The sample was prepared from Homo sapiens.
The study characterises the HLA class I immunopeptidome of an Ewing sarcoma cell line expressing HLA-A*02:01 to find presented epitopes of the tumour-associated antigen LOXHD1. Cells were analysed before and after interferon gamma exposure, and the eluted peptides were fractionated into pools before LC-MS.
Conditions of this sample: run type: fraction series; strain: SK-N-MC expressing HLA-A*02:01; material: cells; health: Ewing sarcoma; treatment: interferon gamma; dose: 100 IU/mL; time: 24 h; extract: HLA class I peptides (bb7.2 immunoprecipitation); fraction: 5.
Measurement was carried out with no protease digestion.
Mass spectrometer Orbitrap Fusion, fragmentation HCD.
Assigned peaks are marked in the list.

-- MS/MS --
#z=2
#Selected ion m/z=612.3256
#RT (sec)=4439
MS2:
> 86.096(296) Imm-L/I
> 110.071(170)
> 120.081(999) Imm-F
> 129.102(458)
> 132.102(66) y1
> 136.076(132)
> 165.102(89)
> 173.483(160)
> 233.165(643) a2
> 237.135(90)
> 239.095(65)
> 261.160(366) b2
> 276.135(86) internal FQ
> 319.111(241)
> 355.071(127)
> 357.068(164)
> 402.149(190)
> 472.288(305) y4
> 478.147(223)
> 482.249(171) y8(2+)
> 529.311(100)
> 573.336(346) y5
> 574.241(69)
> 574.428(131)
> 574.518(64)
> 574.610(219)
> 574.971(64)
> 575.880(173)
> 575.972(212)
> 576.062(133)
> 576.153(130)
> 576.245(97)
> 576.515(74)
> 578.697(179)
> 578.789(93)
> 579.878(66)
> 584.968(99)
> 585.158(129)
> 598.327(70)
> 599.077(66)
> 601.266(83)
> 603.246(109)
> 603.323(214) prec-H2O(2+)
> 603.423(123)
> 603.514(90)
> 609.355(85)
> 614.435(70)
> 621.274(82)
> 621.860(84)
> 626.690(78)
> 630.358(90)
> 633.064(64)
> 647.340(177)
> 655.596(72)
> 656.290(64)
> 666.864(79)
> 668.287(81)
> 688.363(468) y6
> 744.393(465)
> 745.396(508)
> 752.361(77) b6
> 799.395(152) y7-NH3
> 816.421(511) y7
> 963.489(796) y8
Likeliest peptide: FLFQDTPRSI
Est. probability: 99%
Other contenders: none close
Elemental formula: C57H86N14O16
Share of listed intensity explained: 45%
Cleavages seen: 6 of 9
Organism: Homo sapiens
Order not fixed by the main ion series: F1-L2, P7-S9